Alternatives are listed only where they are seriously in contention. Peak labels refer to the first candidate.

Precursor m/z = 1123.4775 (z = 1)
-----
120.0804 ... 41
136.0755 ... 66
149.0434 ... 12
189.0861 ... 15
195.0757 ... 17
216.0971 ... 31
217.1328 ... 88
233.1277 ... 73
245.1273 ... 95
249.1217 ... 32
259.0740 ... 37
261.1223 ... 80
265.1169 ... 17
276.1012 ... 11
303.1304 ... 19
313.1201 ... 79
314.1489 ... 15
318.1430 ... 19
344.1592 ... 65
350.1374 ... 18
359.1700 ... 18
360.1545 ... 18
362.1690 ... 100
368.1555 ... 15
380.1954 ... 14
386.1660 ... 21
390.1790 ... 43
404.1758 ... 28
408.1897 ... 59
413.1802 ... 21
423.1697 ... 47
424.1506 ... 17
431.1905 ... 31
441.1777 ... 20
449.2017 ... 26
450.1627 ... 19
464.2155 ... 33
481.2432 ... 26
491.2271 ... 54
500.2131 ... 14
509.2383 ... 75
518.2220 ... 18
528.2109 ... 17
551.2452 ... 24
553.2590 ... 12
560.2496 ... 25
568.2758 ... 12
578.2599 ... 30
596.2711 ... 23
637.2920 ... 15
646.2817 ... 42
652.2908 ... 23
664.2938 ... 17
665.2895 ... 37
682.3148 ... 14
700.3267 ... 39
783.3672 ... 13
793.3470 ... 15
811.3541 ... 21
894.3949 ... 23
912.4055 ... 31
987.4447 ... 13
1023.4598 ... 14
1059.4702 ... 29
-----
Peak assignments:
313.1201 → y2 +M(ox)F
441.1777 → y3 +Q
528.2109 → y4 +S
245.1273 → b2 +FP
408.1897 → b3 +Y
509.2383 → b4 +T
596.2711 → b5 +S
811.3541 → b7 +SQ
249.1217 → y2-CH4SO
423.1697 → y3-H2O
464.2155 → y4-CH4SO
551.2452 → y5-CH4SO
652.2908 → y6-CH4SO
912.4055 → y8-CH4SO
491.2271 → b4-H2O
578.2599 → b5-H2O
665.2895 → b6-H2O
793.3470 → b7-H2O
894.3949 → b8-CH4SO
217.1328 → a2
380.1954 → a3
481.2432 → a4
568.2758 → a5
783.3672 → a7
1059.4702 → prec-CH4SO
303.1304 → int SSQ
344.1592 → int PYT-H2O
362.1690 → int PYT
404.1758 → int TSSQ
449.2017 → int PYTS
450.1627 → int SSQM(ox)
664.2938 → int PYTSSQ
120.0804 → imm F
136.0755 → imm Y
Sequences that fit:
* FPYTSSQM(ox)F - 0.99
Modifications: oxidation on M8
Intensity explained: 64%
Cleavages seen: 6 of 8
Protein match: E3 SUMO-protein ligase PIAS1 (PIAS1, O75925)
Protein positions: 581-589
Stretches of unproven order: F1-P2, M8-F9

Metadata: No protease digestion was performed before the peptides were measured. These spectra were measured on Orbitrap Fusion Lumos.